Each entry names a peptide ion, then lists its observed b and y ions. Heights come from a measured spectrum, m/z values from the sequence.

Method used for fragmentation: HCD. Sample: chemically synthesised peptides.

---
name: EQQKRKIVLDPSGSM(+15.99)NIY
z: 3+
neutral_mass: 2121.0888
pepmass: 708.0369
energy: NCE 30
mzs: [182.081, 258.108, 295.165, 456.275, 505.809, 562.351, 619.864, 668.391, 670.363, 711.907, 740.418, 783.934, 798.458, 857.451, 884.382, 911.542, 914.473, 971.015, 1010.611, 1123.695, 1238.722]
intensities: [24, 3, 8, 2, 6, 8, 46, 3, 1, 16, 28, 40, 1, 49, 2, 3, 100, 10, 2, 5, 24]
ann: ["y_1", "b_2", "y_2", "b_7 2+", "b_8 2+", "b_9 2+", "b_10 2+", "b_11 2+", "b_5", "b_12 2+", "b_13 2+", "b_14 2+", "b_6", "b_15 2+", "y_8", "b_7", "b_16 2+", "b_17 2+", "b_8", "b_9", "b_10"]

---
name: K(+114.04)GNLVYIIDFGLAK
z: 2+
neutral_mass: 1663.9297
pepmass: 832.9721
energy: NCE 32
mzs: [147.113, 218.150, 300.167, 331.234, 388.255, 414.210, 527.294, 535.324, 626.362, 650.351, 763.435, 789.425, 876.519, 902.509, 1015.594, 1039.582, 1138.651, 1251.735, 1365.778, 1422.799]
intensities: [7, 16, 16, 6, 23, 25, 26, 38, 30, 33, 30, 14, 37, 9, 4, 100, 52, 19, 17, 14]
ann: ["y_1", "y_2", "b_2", "y_3", "y_4", "b_3", "b_4", "y_5", "b_5", "y_6", "y_7", "b_6", "y_8", "b_7", "b_8", "y_9", "y_10", "y_11", "y_12", "y_13"]

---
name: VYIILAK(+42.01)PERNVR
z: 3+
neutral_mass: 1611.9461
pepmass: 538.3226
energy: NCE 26
mzs: [175.119, 263.139, 376.223, 385.717, 470.770, 489.307, 506.288, 562.830, 619.372, 675.914, 757.446]
intensities: [1, 19, 7, 1, 3, 2, 18, 45, 68, 100, 19]
ann: ["y_1", "b_2", "b_3", "y_6 2+", "y_7 2+", "b_4", "y_8 2+", "y_9 2+", "y_10 2+", "y_11 2+", "y_12 2+"]

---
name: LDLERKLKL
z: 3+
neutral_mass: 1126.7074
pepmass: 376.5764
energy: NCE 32
mzs: [132.102, 229.118, 260.197, 329.242, 373.281, 378.224, 393.763, 434.766, 450.305, 498.814, 501.376, 507.819, 657.477, 755.441, 786.520, 868.525]
intensities: [15, 27, 44, 8, 3, 12, 34, 2, 58, 12, 3, 100, 10, 48, 26, 1]
ann: ["y_1", "b_2", "y_2", "y_5 2+", "y_3", "b_6 2+", "y_6 2+", "b_7 2+", "y_7 2+", "b_8 2+", "y_4", "y_8 2+", "y_5", "b_6", "y_6", "b_7"]